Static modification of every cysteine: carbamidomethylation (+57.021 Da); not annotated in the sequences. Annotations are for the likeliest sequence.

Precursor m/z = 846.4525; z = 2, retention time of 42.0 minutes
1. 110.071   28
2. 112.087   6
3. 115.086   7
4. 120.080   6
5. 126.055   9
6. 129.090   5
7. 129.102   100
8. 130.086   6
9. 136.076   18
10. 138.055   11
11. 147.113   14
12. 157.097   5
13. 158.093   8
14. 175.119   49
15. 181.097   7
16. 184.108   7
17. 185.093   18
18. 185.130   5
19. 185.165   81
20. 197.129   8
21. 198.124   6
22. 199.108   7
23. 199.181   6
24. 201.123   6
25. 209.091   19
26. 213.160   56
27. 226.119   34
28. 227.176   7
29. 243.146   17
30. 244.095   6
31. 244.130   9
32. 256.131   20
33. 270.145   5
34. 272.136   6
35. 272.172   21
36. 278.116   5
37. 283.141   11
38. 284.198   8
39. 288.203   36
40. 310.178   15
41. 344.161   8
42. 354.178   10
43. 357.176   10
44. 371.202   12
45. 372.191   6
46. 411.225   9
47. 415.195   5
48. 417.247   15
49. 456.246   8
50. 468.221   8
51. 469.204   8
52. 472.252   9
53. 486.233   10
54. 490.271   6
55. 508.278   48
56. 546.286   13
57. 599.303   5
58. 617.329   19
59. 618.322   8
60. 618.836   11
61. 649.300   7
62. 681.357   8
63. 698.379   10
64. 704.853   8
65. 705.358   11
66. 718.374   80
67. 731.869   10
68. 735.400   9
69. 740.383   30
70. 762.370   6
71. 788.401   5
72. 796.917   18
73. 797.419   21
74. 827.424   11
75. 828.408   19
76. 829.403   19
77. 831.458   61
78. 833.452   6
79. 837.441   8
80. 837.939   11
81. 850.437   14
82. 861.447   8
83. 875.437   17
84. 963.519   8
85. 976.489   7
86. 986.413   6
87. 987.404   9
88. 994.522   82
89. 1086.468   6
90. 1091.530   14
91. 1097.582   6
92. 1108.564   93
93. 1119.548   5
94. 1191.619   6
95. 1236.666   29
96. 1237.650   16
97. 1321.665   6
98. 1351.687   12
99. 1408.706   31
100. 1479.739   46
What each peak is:
175.12	y1
288.20	y2
417.25	y3
546.29	y4
617.33	y5
718.37	y6
831.46	y7
994.52	y8
1108.56	y9
1236.67	y10
618.84	y10²⁺
1351.69	y11
1408.71	y12
704.85	y12²⁺
1479.74	y13
740.38	y13²⁺
796.92	y14²⁺
213.16	b2
284.20	b3
456.25	b5
698.38	b7
861.45	b8
158.09	y1-NH3
1091.53	y9-NH3
731.87	y13-NH3²⁺
788.40	y14-NH3²⁺
681.36	b7-NH3
185.17	a2
833.45	a8
837.44	precursor-H2O²⁺
837.94	precursor-NH3²⁺
185.13	int(LA)
244.10	int(AGD)
244.13	int(DK)
278.12	int(NY)
357.18	int(LAGD)
372.19	int(AGDK)
415.20	int(GDKN)
112.09	Imm-R-NH3
136.08	Imm-Y
705.36	y12²⁺ isotope
797.42	y14²⁺ isotope
Ranked matches:
1. VLAGDKNYITAEELR, confident
Modifications: none; Mass error: +0.9 ppm; Matched intensity: 57%; Source protein: Actinin alpha 4 (ACTN4, G1TUC8); Residues: 613-627; Organism: Oryctolagus cuniculus; Measured neutral mass: 1690.890 Da; Order not shown by the fragments: none
Likely co-fragmented peptide: NKQELDINNIPTYK [z=2] - y1 147.11, b2 243.15, y2 310.18, b3 371.20, y3 411.23, y4 508.28, y6 735.40

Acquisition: The origin of the sample is Oryctolagus cuniculus. Experimental condition: material: brain-derived extracellular vesicles. Peptides were produced with trypsin as the protease. MS/MS acquired on Orbitrap Exploris 240.